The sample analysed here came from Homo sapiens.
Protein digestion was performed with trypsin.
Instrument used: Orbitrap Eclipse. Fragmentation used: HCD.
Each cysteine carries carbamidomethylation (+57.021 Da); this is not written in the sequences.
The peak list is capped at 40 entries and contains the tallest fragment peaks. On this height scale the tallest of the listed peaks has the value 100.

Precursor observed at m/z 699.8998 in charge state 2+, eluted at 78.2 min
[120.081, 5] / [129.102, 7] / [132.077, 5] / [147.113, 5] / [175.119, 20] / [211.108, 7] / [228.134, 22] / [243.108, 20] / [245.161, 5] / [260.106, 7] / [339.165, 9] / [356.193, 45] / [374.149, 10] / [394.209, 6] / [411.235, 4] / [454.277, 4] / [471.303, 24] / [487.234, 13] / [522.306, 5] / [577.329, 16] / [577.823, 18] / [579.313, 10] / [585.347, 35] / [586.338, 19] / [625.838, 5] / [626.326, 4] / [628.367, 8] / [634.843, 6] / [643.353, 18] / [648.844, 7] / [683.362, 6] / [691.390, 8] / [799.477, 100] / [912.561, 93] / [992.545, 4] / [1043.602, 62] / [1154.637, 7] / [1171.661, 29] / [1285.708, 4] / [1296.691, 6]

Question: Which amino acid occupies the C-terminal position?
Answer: Arginine (R)

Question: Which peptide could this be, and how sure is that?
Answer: INQMLTINPAKR, 99%

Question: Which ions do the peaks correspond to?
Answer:
175.119 → y1
471.303 → y4
585.347 → y5
799.477 → y7
912.561 → y8
1043.602 → y9
522.306 → y9²⁺
1171.661 → y10
586.338 → y10²⁺
1285.708 → y11
643.353 → y11²⁺
228.134 → b2
356.193 → b3
487.234 → b4
454.277 → y4-NH3
1154.637 → y10-NH3
577.329 → y10-H2O²⁺
577.823 → y10-NH3²⁺
634.843 → y11-NH3²⁺
211.108 → b2-NH3
339.165 → b3-NH3
683.362 → b6-H2O
691.390 → p-NH3²⁺
243.108 → NQ internal
260.106 → QM internal
374.149 → NQM internal
411.235 → NPAK internal

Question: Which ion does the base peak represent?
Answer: m/z: 799.477 | Ion: y7 | Description: the last 7 residues (TINPAKR), charge 1+

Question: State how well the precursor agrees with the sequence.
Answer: Theoretical m/z 699.8979; mass error +2.7 ppm.

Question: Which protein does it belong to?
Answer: Calcium/calmodulin-dependent protein kinase type II subunit beta (CAMK2B, Q13554), residues 249 to 260; it is shared, with other genes numbering 1.

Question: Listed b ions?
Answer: b2, b3 and b4.